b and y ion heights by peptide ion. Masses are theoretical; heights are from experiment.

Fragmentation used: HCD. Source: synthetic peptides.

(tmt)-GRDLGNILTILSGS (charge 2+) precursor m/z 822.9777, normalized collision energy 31
[163.071, 20] <y2>
[250.103, 50] <y3>
[363.187, 80] <y4>
[476.271, 30] <y5>
[478.280, 70] <b7++>
[534.822, 220] <b8++>
[558.320, 130] <b3>
[577.319, 30] <y6>
[585.346, 779] <b9++>
[641.888, 999] <b10++>
[671.404, 20] <b4>
[690.403, 20] <y7>
[698.430, 979] <b11++>
[741.946, 509] <b12++>
[770.456, 160] <b13++>
[842.468, 20] <b6>
[955.552, 40] <b7>
[1068.636, 70] <b8>
[1169.684, 70] <b9>
[1282.768, 70] <b10>
[1395.852, 30] <b11>

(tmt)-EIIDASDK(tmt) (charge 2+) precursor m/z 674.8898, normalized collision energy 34
[359.213, 729] <b1>
[376.276, 999] <y1>
[472.297, 490] <b2>
[491.303, 90] <y2>
[578.335, 150] <y3>
[585.381, 240] <b3>
[649.372, 599] <y4>
[700.408, 599] <b4>
[764.399, 230] <y5>
[771.445, 90] <b5>
[858.477, 40] <b6>
[877.483, 190] <y6>
[973.504, 240] <b7>
[990.567, 150] <y7>

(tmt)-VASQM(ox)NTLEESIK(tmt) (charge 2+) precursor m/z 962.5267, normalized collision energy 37
[329.239, 849] <b1>
[376.276, 999] <y1>
[400.276, 559] <b2>
[487.308, 390] <b3>
[489.360, 310] <y2>
[576.392, 539] <y3>
[615.366, 440] <b4>
[705.434, 390] <y4>
[762.402, 40] <b5>
[834.477, 330] <y5>
[876.445, 40] <b6>
[947.561, 310] <y6>
[977.492, 60] <b7>
[1048.609, 170] <y7>
[1090.576, 30] <b8>
[1162.652, 180] <y8>
[1219.619, 50] <b9>
[1309.687, 20] <y9>
[1348.662, 30] <b10>
[1435.694, 20] <b11>
[1595.815, 20] <y12>

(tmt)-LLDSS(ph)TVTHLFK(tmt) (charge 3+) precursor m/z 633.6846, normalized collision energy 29
[376.276, 420] <y1>
[387.247, 490] <y4++>
[437.771, 290] <y5++>
[523.344, 999] <y2>
[537.829, 150] <y7++>
[571.365, 410] <b3>
[632.313, 180] <b9++>
[636.428, 689] <y3>
[688.855, 100] <b10++>
[773.487, 110] <y4>

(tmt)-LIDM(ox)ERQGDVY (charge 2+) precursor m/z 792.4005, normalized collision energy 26
[182.081, 20] <y1>
[281.150, 20] <y2>
[343.254, 180] <b1>
[456.338, 90] <b2>
[502.276, 50] <b6++>
[566.305, 20] <b7++>
[571.365, 420] <b3>
[581.257, 20] <y5>
[594.816, 10] <b8++>
[652.329, 999] <b9++>
[701.864, 210] <b10++>
[718.401, 30] <b4>
[737.358, 120] <y6>
[847.443, 60] <b5>
[866.400, 30] <y7>
[1013.436, 230] <y8>
[1128.463, 60] <y9>
[1241.547, 80] <y10>

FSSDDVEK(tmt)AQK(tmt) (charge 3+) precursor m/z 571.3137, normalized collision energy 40
[235.108, 240] <b2>
[376.276, 999] <y1>
[466.818, 559] <y4++>
[504.334, 410] <y2>
[531.340, 749] <y5++>
[575.371, 579] <y3>
[580.874, 480] <y6++>
[638.387, 500] <y7++>
[695.901, 220] <y8++>
[739.417, 519] <y9++>
[782.933, 390] <y10++>

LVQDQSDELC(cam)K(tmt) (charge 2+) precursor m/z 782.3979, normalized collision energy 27
[213.160, 290] <b2>
[341.218, 310] <b3>
[376.276, 589] <y1>
[456.245, 220] <b4>
[536.306, 999] <y2>
[584.304, 120] <b5>
[649.390, 729] <y3>
[671.336, 100] <b6>
[676.322, 769] <y9++>
[725.856, 100] <y10++>
[778.433, 440] <y4>
[893.460, 559] <y5>
[915.405, 120] <b8>
[980.492, 789] <y6>
[1028.490, 100] <b9>
[1108.551, 160] <y7>
[1223.578, 559] <y8>
[1351.636, 140] <y9>

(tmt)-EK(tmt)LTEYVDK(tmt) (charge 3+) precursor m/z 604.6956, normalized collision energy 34
[358.739, 230] <b2++>
[359.213, 120] <b1>
[376.276, 829] <y1>
[377.221, 10] <y4++>
[415.281, 320] <b3++>
[465.805, 380] <b4++>
[491.303, 480] <y2>
[530.326, 999] <b5++>
[590.371, 519] <y3>
[611.858, 649] <b6++>
[661.392, 240] <b7++>
[716.471, 20] <b2>
[718.906, 519] <b8++>
[727.437, 130] <y8++>
[753.434, 230] <y4>
[882.477, 90] <y5>
[983.525, 70] <y6>
[1059.645, 30] <b5>
[1222.708, 20] <b6>
[1321.777, 10] <b7>

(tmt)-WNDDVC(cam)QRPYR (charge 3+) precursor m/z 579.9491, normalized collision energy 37
[175.119, 559] <y1>
[218.121, 20] <y3++>
[296.172, 10] <y4++>
[338.182, 30] <y2>
[360.201, 50] <y5++>
[416.250, 100] <b1>
[435.235, 400] <y3>
[440.216, 50] <y6++>
[489.751, 939] <y7++>
[530.292, 140] <b2>
[547.264, 310] <y8++>
[591.336, 20] <y4>
[604.777, 20] <y9++>
[645.319, 350] <b3>
[652.306, 80] <b8++>
[661.799, 110] <y10++>
[719.395, 20] <y5>
[760.346, 999] <b4>
[859.415, 140] <b5>
[879.425, 30] <y6>
[978.494, 20] <y7>
[1019.445, 40] <b6>
[1147.504, 20] <b7>

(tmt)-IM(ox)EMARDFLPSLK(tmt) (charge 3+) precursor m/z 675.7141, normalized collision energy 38
[337.226, 240] <y4++>
[343.254, 240] <b1>
[376.276, 350] <y1>
[393.768, 20] <y5++>
[489.259, 40] <b6++>
[489.360, 160] <y2>
[490.290, 20] <b2>
[546.773, 130] <b7++>
[576.392, 170] <y3>
[602.866, 10] <y8++>
[619.332, 60] <b3>
[620.307, 50] <b8++>
[638.385, 50] <y9++>
[673.445, 999] <y4>
[676.849, 60] <b9++>
[703.905, 200] <y10++>
[750.373, 40] <b4>
[768.426, 100] <y11++>
[786.529, 80] <y5>
[821.410, 30] <b5>
[841.944, 20] <y12++>
[933.597, 90] <y6>
[1048.624, 50] <y7>
[1649.859, 10] <b12>

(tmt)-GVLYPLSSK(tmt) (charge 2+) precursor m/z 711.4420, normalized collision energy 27
[287.192, 90] <b1>
[376.276, 100] <y1>
[380.742, 20] <y5++>
[386.260, 380] <b2>
[462.274, 20] <y6++>
[463.308, 110] <y2>
[499.344, 490] <b3>
[550.340, 130] <y3>
[662.407, 879] <b4>
[663.424, 300] <y4>
[759.460, 20] <b5>
[760.477, 999] <y5>
[872.544, 40] <b6>
[923.540, 220] <y6>
[959.576, 30] <b7>
[1036.624, 120] <y7>
[1046.608, 10] <b8>

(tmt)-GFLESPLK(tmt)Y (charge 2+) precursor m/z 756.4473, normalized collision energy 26
[287.192, 70] <b1>
[434.260, 160] <b2>
[539.339, 90] <y2>
[547.344, 220] <b3>
[652.423, 30] <y3>
[665.910, 999] <b8++>
[676.387, 420] <b4>
[749.476, 529] <y4>
[763.419, 340] <b5>
[836.508, 519] <y5>
[965.551, 260] <y6>
[973.556, 70] <b7>
[1078.635, 160] <y7>
[1225.703, 100] <y8>

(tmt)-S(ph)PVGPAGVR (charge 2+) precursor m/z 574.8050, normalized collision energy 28
[175.119, 180] <y1>
[274.187, 20] <y2>
[331.209, 30] <y3>
[397.169, 999] <b1>
[499.299, 80] <y5>
[556.320, 200] <y6>
[593.290, 140] <b3>
[650.311, 70] <b4>
[655.389, 10] <y7>
[752.441, 869] <y8>
[818.401, 30] <b6>
[974.491, 50] <b8>

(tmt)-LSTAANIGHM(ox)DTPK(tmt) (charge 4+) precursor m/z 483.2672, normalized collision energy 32
[237.168, 340] <y2++>
[287.692, 150] <y3++>
[376.276, 280] <y1>
[430.286, 90] <b2>
[473.328, 999] <y2>
[487.252, 70] <y6++>
[515.763, 200] <y7++>
[531.334, 240] <b3>
[547.811, 40] <b9++>
[572.305, 120] <y8++>
[574.376, 160] <y3>
[602.371, 180] <b4>
[629.327, 120] <y9++>
[664.845, 170] <y10++>
[673.408, 140] <b5>
[678.843, 80] <b11++>
[689.403, 130] <y4>
[729.366, 30] <b12++>
[787.451, 160] <b6>
[836.439, 80] <y5>
[957.557, 30] <b8>